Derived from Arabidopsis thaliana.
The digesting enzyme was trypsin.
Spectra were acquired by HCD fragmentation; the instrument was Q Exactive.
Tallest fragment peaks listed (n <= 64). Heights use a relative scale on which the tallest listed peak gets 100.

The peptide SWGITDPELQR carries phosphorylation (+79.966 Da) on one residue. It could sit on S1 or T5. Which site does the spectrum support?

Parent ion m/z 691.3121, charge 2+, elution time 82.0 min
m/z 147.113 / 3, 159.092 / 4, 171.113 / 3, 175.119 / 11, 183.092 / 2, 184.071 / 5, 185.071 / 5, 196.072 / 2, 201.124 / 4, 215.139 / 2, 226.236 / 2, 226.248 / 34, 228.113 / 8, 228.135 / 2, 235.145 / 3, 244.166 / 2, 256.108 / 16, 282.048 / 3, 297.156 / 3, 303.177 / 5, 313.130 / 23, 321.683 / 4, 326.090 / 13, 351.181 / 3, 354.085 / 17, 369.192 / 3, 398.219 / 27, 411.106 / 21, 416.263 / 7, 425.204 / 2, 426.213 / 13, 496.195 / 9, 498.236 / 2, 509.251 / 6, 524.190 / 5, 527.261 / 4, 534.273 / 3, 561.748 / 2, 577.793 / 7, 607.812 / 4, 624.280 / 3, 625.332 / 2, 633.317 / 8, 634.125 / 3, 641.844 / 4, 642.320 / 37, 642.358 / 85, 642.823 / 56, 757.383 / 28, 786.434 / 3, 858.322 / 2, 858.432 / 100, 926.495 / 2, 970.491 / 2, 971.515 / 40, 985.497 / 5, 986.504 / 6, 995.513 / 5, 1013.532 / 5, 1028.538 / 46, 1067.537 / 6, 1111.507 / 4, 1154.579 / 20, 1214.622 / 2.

The peptide is S[Phospho]WGITDPELQR; the site is S1. Ion(s) y7+ at 858.432, y8+ at 971.515 and y9+ at 1028.538: match for S1, no match for T5.

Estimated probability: 0.99
Fragment matches:
y7+ 858.43
y5+ 642.36
p-H3PO4++ iso1 642.82
y9+ 1028.54
y8+ 971.52
p-H3PO4++ 642.32
y6+ 757.38
b3-H3PO4+ 313.13
b3+ 411.11
b2+ 354.09
b2-H3PO4+ 256.11
a2+ 326.09
b4-H3PO4+ 426.21
y1+ 175.12
a4+ 496.20
y3+ 416.26
y2+ 303.18
b4+ 524.19
imm(W) 159.09
y10++ 607.81
b5-H3PO4+ 527.26
y5++ 321.68
internal GI 171.11
y5-NH3+ 625.33
y10+ 1214.62
internal IT 215.14